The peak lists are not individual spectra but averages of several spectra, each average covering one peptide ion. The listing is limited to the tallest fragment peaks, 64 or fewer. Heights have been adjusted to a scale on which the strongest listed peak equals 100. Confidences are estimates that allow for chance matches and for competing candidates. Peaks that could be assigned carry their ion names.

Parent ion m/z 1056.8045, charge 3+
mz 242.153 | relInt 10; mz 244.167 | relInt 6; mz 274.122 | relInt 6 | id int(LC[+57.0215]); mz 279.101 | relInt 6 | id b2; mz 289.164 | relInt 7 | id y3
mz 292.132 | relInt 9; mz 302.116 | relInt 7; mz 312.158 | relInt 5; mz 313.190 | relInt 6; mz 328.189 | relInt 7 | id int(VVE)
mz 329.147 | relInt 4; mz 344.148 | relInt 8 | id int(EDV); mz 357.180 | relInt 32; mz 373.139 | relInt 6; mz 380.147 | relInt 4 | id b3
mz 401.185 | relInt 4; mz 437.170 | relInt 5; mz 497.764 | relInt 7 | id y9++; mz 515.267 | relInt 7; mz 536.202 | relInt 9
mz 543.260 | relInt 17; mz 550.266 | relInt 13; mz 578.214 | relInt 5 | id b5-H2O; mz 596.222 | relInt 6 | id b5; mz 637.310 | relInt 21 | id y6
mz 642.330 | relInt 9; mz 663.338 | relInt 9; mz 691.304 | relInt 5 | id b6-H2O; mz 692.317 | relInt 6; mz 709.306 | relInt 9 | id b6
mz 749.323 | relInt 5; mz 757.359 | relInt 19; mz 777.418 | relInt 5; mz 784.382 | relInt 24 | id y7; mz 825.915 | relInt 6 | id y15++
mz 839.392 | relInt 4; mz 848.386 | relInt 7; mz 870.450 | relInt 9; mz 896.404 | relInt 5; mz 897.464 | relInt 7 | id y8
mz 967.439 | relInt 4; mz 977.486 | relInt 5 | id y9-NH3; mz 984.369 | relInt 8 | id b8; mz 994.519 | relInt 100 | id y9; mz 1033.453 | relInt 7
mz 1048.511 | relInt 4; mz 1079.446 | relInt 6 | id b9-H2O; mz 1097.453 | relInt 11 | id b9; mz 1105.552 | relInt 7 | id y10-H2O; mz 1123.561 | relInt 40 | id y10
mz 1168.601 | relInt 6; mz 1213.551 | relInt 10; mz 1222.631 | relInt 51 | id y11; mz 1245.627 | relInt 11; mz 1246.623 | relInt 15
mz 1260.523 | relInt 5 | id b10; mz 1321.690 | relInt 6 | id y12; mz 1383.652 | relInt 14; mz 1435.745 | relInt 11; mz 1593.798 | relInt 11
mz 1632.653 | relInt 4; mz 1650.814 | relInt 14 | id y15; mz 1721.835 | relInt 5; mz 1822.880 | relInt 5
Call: YDTSELC[+57.0215]DIYQ[+0.9840]EDVN[+0.9840]VVEPLFSNFGGR
P(correct): 0.99
Mods: carbamidomethylation on C7, deamidation on Q11 and deamidation on N15
Calculated monoisotopic mass: 3167.3917 Da
Cleavages seen: 16 of 26
Protein match: Regulator of ribonuclease activity A (rraA, P0A8R0)
Organism: Escherichia coli
Stretches of unproven order: Y1-D2, S4-E5, C7-D8, Q11-E12, D13-N15, S22-F24, G25-R27

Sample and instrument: The sample originates from Escherichia coli. Precursors were fragmented using HCD.